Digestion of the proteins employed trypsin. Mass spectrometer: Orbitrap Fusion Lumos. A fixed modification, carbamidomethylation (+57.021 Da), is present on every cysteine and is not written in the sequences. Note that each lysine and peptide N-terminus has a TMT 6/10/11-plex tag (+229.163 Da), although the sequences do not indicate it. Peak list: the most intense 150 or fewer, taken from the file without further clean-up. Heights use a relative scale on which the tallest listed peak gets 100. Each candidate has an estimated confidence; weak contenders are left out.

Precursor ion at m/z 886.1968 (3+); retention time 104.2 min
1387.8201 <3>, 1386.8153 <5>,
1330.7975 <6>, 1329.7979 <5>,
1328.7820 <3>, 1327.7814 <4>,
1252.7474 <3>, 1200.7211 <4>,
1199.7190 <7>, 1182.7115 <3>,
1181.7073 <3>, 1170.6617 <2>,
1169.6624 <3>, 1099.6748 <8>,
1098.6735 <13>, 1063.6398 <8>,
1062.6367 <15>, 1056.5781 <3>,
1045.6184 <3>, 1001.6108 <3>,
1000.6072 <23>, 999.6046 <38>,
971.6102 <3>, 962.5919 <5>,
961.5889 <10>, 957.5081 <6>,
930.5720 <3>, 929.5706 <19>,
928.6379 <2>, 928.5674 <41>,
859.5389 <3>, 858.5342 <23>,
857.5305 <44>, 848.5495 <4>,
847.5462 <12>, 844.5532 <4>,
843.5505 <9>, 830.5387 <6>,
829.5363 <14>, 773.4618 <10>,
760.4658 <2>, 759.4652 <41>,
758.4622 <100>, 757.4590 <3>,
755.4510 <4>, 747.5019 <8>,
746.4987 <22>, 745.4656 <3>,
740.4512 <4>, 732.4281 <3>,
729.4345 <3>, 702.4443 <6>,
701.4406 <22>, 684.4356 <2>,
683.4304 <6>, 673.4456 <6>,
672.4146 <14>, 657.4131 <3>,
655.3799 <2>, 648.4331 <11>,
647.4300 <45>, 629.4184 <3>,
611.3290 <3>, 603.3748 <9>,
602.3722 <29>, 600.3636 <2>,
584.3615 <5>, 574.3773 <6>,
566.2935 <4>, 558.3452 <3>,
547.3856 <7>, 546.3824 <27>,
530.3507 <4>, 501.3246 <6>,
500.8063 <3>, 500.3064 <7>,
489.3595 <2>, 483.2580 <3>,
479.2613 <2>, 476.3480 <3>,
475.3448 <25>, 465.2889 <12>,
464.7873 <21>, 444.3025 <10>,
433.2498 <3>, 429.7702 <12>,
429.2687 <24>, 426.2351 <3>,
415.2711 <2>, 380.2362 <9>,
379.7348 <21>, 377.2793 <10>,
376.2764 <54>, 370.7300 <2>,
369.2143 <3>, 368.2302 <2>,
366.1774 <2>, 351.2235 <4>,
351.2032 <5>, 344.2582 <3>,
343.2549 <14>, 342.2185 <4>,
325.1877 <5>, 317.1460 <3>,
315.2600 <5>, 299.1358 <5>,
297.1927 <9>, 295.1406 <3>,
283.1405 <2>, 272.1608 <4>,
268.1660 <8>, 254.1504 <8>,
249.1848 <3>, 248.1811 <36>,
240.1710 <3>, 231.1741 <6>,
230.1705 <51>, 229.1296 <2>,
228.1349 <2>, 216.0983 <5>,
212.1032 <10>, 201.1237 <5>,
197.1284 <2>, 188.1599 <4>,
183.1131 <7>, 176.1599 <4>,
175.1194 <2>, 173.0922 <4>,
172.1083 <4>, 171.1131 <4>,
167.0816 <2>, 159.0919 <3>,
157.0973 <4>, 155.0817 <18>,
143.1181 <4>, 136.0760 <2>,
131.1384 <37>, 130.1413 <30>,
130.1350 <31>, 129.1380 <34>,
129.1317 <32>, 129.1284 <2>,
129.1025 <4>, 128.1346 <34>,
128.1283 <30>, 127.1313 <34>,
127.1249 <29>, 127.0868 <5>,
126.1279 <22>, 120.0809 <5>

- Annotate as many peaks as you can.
  376.2764,y1 +K
475.3448,y2 +V
546.3824,y3 +A
647.4300,y4 +T
746.4987,y5 +V
847.5462,y6 +T
961.5889,y7 +N
1062.6367,y8 +T
1329.7979,y11 +PGL
1386.8153,y12 +G
729.4345,y13²⁺ +A
343.2549,b1 +L
444.3025,b2 +T
501.3246,b3 +G
602.3722,b4 +T
701.4406,b5 +V
758.4622,b6 +G
857.5305,b7 +V
928.5674,b8 +A
999.6046,b9 +A
1098.6735,b10 +V
1199.7190,b11 +T
1327.7814,b13 +AG
629.4184,y4-H2O
829.5363,y6-H2O
415.2711,y6-H2O²⁺
1045.6184,y8-NH3
584.3615,b4-H2O
683.4304,b5-H2O
740.4512,b6-H2O
1181.7073,b11-H2O
1252.7474,b12-H2O
315.2600,a1
574.3773,a4
673.4456,a5
971.6102,a9
1328.7820,p²⁺
127.0868,int. GP-CO
129.1025,int. VG-CO
143.1181,int. VA-CO
155.0817,int. GP
157.0973,int. VG
171.1131,int. VA
173.0922,int. TA
183.1131,int. TV-H2O
201.1237,int. TV
212.1032,int. GPG
216.0983,int. TN
228.1349,int. GVA
254.1504,int. AVT-H2O
268.1660,int. PGL
272.1608,int. AVT
283.1405,int. AGPG
299.1358,int. TNT-H2O
317.1460,int. TNT
325.1877,int. GPGL
369.2143,int. PGLT
483.2580,int. PGLTN
230.1705,tag ion
126.1279,reporter ion
127.1249,reporter ion
127.1313,reporter ion
128.1283,reporter ion
128.1346,reporter ion
129.1284,reporter ion
129.1317,reporter ion
129.1380,reporter ion
130.1350,reporter ion
130.1413,reporter ion
131.1384,reporter ion
231.1741,tag ion iso1
344.2582,b1 iso1
377.2793,y1 iso1
476.3480,y2 iso1
547.3856,y3 iso1
603.3748,b4 iso1
648.4331,y4 iso1
684.4356,b5-H2O iso1
702.4443,b5 iso1
747.5019,y5 iso1
759.4652,b6 iso1
760.4658,b6 iso2
830.5387,y6-H2O iso1
848.5495,y6 iso1
858.5342,b7 iso1
859.5389,b7 iso2
929.5706,b8 iso1
930.5720,b8 iso2
962.5919,y7 iso1
1000.6072,b9 iso1
1001.6108,b9 iso2
1063.6398,y8 iso1
1099.6748,b10 iso1
1182.7115,b11-H2O iso1
1200.7211,b11 iso1
1330.7975,y11 iso1
1387.8201,y12 iso1

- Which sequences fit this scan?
  LTGTVGVAAVTAGPGLTNTVTAVK [0.99]